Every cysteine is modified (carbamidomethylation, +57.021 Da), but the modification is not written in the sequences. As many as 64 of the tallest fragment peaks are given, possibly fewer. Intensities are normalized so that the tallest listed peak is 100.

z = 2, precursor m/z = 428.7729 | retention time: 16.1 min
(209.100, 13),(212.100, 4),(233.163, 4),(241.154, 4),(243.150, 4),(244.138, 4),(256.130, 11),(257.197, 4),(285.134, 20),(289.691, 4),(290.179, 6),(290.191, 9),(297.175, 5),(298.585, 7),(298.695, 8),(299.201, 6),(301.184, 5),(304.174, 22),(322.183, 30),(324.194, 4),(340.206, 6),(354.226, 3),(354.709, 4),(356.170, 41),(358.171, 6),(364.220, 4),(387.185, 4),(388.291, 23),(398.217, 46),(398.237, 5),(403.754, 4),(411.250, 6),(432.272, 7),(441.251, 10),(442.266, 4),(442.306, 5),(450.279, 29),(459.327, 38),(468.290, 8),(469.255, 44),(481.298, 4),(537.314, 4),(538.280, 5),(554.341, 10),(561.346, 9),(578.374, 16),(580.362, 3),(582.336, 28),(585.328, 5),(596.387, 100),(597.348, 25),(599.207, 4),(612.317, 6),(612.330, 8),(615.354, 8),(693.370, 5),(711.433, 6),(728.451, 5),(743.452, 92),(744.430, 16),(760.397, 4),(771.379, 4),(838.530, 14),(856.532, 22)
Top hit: IFHALKK
ID confidence: 98%
PTMs: none; Chemical formula: C42H69N11O8; Calculated mass: 855.5331 Da; Error: -2.1 ppm; Share of listed intensity explained: 65%; Bonds covered: 5 of 6; Taxon: Caulobacter vibrioides; Observed mass: 855.531 Da; Order not shown by the fragments: none
Explained peaks: 388.29 [y3], 459.33 [y4], 596.39 [y5], 298.70 [y5^2+], 743.45 [y6], 398.22 [b3], 469.26 [b4], 582.34 [b5], 257.20 [y2-H2O], 442.31 [y4-NH3], 290.18 [y5-NH3^2+], 243.15 [b2-H2O], 233.16 [a2], 554.34 [a5], 856.53 [precursor], 209.10 [int(HA)], 285.13 [int(FH)], 322.18 [int(HAL)], 356.17 [int(FHA)], 450.28 [int(HALK)]

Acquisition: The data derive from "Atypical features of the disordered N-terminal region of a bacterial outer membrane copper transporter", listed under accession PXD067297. Species of origin: Caulobacter vibrioides NA1000. Sample details: strain: NA1000; medium: PYE. The digest was prepared with trypsin. Mass spectrometer: timsTOF Pro.